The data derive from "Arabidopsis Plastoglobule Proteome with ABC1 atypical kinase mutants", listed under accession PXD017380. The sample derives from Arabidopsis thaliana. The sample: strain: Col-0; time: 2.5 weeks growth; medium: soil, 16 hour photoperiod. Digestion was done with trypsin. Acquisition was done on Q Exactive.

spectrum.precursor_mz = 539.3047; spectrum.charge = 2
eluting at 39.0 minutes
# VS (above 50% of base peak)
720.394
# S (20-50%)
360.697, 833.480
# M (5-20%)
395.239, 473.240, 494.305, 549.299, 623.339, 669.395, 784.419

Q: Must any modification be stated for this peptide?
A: Negative.

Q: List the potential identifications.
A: MLLPEVFTK
Certainty: 0.99
Not ruled out: none close

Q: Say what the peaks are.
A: y(6)++ 360.697; PEVF internal 473.240; y(4) 494.305; y(5) 623.339; y(6) 720.394; y(7) 833.480